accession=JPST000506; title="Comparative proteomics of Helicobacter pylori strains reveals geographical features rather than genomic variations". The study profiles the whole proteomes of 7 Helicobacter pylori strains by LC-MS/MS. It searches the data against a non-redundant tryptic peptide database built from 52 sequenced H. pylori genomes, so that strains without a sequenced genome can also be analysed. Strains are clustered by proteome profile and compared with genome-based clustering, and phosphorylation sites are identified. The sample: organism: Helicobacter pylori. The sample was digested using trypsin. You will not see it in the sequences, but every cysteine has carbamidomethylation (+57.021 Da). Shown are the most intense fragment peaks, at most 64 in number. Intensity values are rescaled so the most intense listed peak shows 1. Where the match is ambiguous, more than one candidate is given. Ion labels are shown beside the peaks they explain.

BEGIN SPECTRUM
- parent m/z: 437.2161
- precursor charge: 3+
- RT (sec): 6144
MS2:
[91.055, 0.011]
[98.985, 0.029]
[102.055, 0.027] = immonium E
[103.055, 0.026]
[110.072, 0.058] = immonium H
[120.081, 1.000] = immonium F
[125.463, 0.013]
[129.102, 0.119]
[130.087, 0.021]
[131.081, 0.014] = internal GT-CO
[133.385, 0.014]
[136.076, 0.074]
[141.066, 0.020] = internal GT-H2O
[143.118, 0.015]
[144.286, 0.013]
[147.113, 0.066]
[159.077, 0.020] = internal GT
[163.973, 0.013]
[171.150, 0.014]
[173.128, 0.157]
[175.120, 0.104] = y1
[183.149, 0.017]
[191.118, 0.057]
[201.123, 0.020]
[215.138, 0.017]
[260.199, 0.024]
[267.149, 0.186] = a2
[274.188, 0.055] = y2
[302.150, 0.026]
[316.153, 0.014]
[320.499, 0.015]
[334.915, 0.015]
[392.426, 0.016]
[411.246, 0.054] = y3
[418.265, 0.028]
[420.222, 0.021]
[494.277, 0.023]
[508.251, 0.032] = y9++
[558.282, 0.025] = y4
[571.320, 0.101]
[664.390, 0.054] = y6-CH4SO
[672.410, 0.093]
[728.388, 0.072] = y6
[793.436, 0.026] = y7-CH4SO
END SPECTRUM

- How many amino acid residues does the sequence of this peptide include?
  The peptide is 11 residues long.

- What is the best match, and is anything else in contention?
  FFGTEGLM[+15.9949]HVR, high, 99%

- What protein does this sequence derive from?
  Cytochrome c biogenesis protein CcsA (ccsA, A0ABD7CCV1, Helicobacter pylori), residues 101 to 111; the same sequence is also encoded elsewhere (other genes: 4).